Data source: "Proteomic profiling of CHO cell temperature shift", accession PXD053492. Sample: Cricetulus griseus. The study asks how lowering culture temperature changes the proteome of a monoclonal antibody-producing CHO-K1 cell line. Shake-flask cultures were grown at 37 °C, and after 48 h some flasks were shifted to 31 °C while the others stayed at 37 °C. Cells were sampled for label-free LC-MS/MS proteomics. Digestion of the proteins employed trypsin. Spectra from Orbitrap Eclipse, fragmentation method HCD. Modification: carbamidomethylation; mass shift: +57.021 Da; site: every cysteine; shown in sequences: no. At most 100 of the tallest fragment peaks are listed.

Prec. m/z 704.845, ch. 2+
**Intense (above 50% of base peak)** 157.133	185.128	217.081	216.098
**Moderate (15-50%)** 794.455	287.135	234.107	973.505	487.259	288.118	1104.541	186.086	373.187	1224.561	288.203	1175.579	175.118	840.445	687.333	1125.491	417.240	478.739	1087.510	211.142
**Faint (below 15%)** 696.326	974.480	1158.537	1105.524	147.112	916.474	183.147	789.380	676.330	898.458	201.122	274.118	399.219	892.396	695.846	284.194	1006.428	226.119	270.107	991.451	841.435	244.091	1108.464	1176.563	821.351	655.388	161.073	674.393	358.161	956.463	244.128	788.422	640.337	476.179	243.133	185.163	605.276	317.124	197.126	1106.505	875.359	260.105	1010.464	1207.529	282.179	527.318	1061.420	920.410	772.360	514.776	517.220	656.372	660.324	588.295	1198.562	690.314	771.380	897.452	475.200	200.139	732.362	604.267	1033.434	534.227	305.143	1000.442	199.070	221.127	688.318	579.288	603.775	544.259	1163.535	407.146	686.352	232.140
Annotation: {"y2": 234.107, "y3": 305.143, "y9": 1010.464, "y10": 1125.491, "y11": 1224.561, "b2": 185.128, "b3": 284.194, "b4": 399.219, "b5": 527.318, "b7": 788.422, "b8": 916.474, "b9": 973.505, "b9 2+": 487.259, "b10": 1104.541, "b11": 1175.579, "b11 2+": 588.295, "y2-H2O": 216.098, "y2-NH3": 217.081, "y3-H2O": 287.135, "y3-NH3": 288.118, "y5-H2O": 475.200, "y5-NH3": 476.179, "y10-NH3": 1108.464, "y11-NH3": 1207.529, "y11-H2O 2+": 603.775, "y11-NH3 2+": 604.267, "y12-H2O 2+": 660.324, "b6-H2O": 656.372, "b9-NH3 2+": 478.739, "b10-NH3": 1087.510, "b10-NH3 2+": 544.259, "b11-H2O 2+": 579.288, "a2": 157.133, "prec-H2O 2+": 695.846, "prec-NH3 2+": 696.326, "internal-QG": 186.086, "internal-DK": 244.128, "internal-GMA": 260.105, "internal-QGM": 317.124}
Candidate: ALVDKFNQGMANT
Confidence: very high
PTMs: none
Theoretical neutral mass: 1407.6816 Da
Explained intensity: 55%
Cleavages seen: 9 of 12
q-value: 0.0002
Neutral mass: 1407.675 Da
Specificity: one end was not made by the enzyme